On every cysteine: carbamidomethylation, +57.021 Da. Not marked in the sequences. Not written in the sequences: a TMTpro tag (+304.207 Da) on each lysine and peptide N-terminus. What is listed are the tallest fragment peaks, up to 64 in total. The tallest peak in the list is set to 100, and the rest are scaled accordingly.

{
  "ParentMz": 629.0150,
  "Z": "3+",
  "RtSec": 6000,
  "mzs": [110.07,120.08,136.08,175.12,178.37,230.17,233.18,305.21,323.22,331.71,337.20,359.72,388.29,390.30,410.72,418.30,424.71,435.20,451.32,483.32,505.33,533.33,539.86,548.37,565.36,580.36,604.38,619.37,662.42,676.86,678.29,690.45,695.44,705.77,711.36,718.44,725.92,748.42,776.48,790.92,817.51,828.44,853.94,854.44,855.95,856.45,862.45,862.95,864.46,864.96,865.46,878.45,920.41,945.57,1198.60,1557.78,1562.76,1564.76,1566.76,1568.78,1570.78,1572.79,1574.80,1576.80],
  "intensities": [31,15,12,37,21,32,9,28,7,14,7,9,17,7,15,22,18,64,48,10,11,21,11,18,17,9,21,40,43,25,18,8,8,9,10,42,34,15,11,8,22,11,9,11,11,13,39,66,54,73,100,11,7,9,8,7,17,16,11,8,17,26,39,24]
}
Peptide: IDKLEQDMER
ID confidence: very high
Alternatives: none found
Elemental formula: C68[13C]14H139N17[15N]4O26S | Explained intensity: 22% | Bond coverage: 7 of 9 | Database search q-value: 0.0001 | Protein: Zinc finger CCCH domain-containing protein 15 (Zc3h15, Q3TIV5) | Position in protein: 267-276 | Organism: Mus musculus | Stretches of unproven order: Q6-D7, M8-E9
Fragment annotation:
435.20,y3
175.12,y1
725.92,b7++
305.21,cleaved tag
676.86,y8++
418.30,b1
533.33,b2
604.38,b5++
678.29,y5
539.86,b4++
505.33,a2
483.32,b3++
390.30,a1
920.41,y7
Likely interfering peptide: TVNVVQFEPNK (3+, m/z 628.37): y1 451.32, y2 565.36, b3 619.37, y3 662.42, b4 718.44, b5 817.51, b6 945.57

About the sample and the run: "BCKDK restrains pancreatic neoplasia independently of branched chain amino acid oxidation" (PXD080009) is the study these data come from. Sample: Mus musculus. Mouse pancreas tissue from a KRAS G12D PanIN model was analysed to study the role of BCKDK and BCKDH complex loss in pancreatic neoplasia. Phosphopeptides were enriched and quantified with TMT 16-plex labelling. Conditions of this sample: material: pancreas tissue; extract: phosphopeptide enrichment (Fe-NTA). Digestion: trypsin. Fragment spectra were generated by HCD and measured on Orbitrap Fusion Lumos.